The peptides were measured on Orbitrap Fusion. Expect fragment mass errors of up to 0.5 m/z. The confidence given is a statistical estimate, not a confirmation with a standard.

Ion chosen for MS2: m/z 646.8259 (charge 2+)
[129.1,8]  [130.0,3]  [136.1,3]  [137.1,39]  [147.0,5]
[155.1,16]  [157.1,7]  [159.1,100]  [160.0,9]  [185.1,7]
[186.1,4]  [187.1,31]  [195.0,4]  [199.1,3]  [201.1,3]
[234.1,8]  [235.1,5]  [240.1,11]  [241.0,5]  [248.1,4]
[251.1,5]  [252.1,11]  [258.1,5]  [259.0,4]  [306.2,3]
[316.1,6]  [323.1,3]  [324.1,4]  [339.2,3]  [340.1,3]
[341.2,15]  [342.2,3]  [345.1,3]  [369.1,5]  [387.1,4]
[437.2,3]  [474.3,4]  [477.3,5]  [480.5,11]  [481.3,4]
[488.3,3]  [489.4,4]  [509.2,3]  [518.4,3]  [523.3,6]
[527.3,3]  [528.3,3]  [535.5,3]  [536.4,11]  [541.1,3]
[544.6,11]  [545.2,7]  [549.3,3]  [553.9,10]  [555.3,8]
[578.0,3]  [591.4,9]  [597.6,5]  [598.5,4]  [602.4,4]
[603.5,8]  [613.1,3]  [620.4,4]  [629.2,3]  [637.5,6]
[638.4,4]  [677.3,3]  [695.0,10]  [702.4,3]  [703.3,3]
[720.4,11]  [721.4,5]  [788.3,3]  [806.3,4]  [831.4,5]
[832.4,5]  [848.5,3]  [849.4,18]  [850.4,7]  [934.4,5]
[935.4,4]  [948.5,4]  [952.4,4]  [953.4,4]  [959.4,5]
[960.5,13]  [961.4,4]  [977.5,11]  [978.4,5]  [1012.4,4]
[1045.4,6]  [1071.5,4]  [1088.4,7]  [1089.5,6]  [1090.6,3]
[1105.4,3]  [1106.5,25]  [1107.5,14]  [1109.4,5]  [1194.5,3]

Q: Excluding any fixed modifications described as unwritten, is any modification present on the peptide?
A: Yes, the peptide bears a heavy SILAC label on K8 and a heavy SILAC label on K10.

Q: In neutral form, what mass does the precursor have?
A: The calculation (m/z − 1.00728) × 2 returns 1291.637 Da.

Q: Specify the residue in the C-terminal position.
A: It is lysine (K).

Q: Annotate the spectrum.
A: 155.1 = y1, 341.2 = y2, 477.3 = y3, 591.4 = y4, 720.4 = y5, 849.4 = y6, 977.5 = y7, 1106.5 = y8, 553.9 = y8++, 187.1 = b2, 316.1 = b3, 952.4 = b8, 137.1 = y1-H2O, 323.1 = y2-H2O, 324.1 = y2-NH3, 831.4 = y6-H2O, 959.4 = y7-H2O, 960.5 = y7-NH3, 555.3 = b5-H2O, 934.4 = b8-H2O, 788.3 = a7, 721.4 = y5 13C, 850.4 = y6 13C, 961.4 = y7-NH3 13C, 978.4 = y7 13C, 1107.5 = y8 13C

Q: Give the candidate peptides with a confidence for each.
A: SVEQEENK(+8)WK(+8)
ID confidence: near certain

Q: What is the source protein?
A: Kinectin (KTN1, Q86UP2), residues 1156 to 1165.

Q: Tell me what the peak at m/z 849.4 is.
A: m/z 849.4 is due to y6, that is, the last 6 residues (EENKWK), charge 1+.

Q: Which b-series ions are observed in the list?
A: b2, b3 and b8.

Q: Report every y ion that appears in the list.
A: y1, y2, y3, y4, y5, y6, y7 and y8.